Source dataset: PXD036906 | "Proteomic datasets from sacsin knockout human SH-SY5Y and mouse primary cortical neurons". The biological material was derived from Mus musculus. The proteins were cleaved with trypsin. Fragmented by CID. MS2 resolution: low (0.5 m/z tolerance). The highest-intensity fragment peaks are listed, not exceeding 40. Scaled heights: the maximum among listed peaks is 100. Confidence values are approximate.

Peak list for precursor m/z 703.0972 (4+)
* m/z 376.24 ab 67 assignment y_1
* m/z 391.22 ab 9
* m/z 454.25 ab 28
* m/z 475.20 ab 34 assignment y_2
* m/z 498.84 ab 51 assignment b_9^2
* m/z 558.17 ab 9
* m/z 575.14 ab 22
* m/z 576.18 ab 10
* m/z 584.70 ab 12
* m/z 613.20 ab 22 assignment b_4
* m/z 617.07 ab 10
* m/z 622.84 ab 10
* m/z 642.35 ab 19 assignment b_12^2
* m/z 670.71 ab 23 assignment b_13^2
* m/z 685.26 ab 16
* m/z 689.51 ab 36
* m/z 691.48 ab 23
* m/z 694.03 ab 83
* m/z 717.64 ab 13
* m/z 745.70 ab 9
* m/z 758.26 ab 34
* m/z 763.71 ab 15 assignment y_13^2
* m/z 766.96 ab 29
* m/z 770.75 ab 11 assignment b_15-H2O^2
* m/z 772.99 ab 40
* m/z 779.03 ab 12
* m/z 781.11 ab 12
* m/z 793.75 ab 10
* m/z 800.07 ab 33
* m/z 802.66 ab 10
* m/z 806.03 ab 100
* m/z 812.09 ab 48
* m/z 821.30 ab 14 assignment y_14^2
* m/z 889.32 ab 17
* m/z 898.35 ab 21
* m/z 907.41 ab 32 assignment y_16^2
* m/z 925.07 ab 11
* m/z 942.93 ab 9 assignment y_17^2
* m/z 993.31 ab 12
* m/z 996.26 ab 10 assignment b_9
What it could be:
1. [+229.1629]-APNTPASGAN[+0.9840]GDGSMSQTQSGSTVK[+229.1629], probability 85%
Modified residues: a TMT 6/10/11-plex tag on the N-terminus, deamidation on N10 and a TMT 6/10/11-plex tag on K25
Formula: C108[13C]8H191N31[15N]2O45S
Calculated mass: 2808.3602 Da
Mass error: -0.2 ppm
Bond coverage: 8 of 24
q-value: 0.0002
Protein: Protease 1 (P15636)
Protein's organism: Achromobacter lyticus
Precursor neutral mass: 2808.360 Da
Residues the ladder does not order: A1-T4, P5-G8, N10-G11, S14-T23